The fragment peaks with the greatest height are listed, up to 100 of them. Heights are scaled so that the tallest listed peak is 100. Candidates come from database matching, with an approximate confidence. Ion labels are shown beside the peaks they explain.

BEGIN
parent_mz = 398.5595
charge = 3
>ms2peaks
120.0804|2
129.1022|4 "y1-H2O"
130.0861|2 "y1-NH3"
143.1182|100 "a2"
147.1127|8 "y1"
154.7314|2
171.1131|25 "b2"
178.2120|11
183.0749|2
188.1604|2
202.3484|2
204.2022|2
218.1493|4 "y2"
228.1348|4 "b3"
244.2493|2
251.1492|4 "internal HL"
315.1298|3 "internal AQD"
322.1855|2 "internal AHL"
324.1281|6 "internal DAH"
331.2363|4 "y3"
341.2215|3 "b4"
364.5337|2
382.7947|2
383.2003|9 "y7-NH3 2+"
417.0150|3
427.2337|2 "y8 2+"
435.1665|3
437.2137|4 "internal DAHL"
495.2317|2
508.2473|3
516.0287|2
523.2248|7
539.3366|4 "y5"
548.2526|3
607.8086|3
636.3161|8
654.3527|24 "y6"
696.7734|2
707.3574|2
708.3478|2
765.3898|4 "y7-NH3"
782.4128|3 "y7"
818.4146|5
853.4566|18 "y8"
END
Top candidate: GLGLAQDAHLAK (confidence 99%)
Mods: none | Elemental formula: C52H88N16O16 | Theoretical neutral mass: 1192.6564 Da | Matched intensity: 76% | Bond coverage: 9 of 11 | Order taken from the database: G1-L2, A8-H9

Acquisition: Organisms in this study: Spodoptera frugiperda and Trichoplusia ni. The sample: strain: High Five; material: cells; extract: tryptic peptides, high pH reversed-phase prefractionated; method: MaxQuant Andromeda peak list, HCD FTMS. The proteins underwent trypsin digestion. Fragment m/z values are singly charged equivalents where a charge could be assigned, and as recorded otherwise.